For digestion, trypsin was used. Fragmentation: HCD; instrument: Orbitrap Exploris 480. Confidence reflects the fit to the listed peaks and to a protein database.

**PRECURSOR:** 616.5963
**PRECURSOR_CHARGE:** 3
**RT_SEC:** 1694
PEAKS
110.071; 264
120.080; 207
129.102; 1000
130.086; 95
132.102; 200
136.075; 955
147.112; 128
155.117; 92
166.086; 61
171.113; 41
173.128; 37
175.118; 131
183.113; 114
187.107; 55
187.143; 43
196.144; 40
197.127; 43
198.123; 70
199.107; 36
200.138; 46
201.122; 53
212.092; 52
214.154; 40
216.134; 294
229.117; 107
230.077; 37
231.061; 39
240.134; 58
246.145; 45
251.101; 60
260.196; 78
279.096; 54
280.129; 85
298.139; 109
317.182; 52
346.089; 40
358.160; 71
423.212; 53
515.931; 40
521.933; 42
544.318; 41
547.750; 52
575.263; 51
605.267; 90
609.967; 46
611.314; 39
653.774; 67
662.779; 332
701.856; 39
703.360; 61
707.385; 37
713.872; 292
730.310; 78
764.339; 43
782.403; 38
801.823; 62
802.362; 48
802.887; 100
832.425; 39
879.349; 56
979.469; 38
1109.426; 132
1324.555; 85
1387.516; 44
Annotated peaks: 132.102 -> y1 +I | 246.145 -> y2 +N | 216.134 -> b2 +SK | 317.182 -> b3 +T | 575.263 -> b5 +EE | 703.360 -> b6 +K | 979.469 -> b8 +FE | 547.750 -> b9^2+ +D | 605.267 -> b10^2+ +D | 1324.555 -> b11 +D | 662.779 -> b11^2+ | 801.823 -> b13^2+ +YD | 229.117 -> y2-NH3 | 198.123 -> b2-H2O | 199.107 -> b2-NH3 | 832.425 -> b7-H2O | 653.774 -> b11-H2O^2+ | 230.077 -> internal-DN | 231.061 -> internal-DD | 251.101 -> internal-DY-CO | 279.096 -> internal-DY | 346.089 -> internal-DDD | 120.080 -> imm(F) | 136.075 -> imm(Y)
Best candidate: SKTEEKFEDDDYDNI (0.99)
Modified residues: none
Chemical formula: C78H114N18O34
Monoisotopic mass: 1846.7745 Da
Mass error: -4.0 ppm
Share of listed intensity explained: 44%
Bond coverage: 10 of 14
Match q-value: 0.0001
Observed mass: 1846.767 Da
Order taken from the database: S1-K2, F7-E8, Y12-D13